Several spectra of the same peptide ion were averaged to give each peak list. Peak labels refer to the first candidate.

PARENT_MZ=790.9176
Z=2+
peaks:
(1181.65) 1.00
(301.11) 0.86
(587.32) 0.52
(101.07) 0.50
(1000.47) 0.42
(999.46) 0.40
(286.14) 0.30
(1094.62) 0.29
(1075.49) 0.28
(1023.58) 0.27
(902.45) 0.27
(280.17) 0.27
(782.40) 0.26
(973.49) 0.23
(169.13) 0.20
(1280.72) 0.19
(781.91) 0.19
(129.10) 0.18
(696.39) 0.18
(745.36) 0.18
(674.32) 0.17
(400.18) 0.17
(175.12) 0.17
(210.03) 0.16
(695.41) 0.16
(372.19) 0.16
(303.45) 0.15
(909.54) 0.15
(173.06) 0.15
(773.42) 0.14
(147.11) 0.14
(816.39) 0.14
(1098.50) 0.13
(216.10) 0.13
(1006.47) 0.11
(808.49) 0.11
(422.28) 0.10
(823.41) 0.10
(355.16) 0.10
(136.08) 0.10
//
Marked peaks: 101.07 Q immonium, 129.10 y1-H2O+, 147.11 y1+, 173.06 b2+, 216.10 int NT, 301.11 b3+, 372.19 a4+, 400.18 b4+, 422.28 y3+, 695.41 y6+, 781.91 parent-H2O++, 782.40 parent-NH3++, 808.49 y7+, 909.54 y8+, 1023.58 y9+, 1094.62 y10+, 1181.65 y11+, 1280.72 y12+
Peptide matches: {"GDQVSANTLTTAFKK": "almost certain, 99%"}
Calculated mass: 1579.8206 Da; Bond coverage: 10 of 14

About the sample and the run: The sample comes from Escherichia coli. These are HCD spectra.